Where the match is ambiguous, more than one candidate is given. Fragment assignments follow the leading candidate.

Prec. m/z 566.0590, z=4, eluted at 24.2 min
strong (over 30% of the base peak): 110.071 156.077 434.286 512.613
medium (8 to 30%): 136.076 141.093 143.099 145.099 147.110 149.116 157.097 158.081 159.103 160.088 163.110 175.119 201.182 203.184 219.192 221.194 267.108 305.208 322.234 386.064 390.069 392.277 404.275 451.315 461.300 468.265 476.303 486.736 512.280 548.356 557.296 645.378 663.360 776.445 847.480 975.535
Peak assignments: y(1) (451.32), y(8)^2+ (645.38), b(6)^2+ (486.74), y(1)-NH3 (434.29), internal K(itraq8)DD (663.36), immonium H (110.07), immonium Y (136.08)
Candidate peptides:
1) HGK(itraq8)DDDPLYPRDPK(itraq8) (0.35)

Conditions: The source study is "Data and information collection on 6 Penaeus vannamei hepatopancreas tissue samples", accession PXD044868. Sample species: Penaeus vannamei. Experimental condition: material: hepatopancreas; treatment: white spot syndrome virus infection; time: 12 h post infection. Digest: trypsin. Source instrument: Q Exactive HF.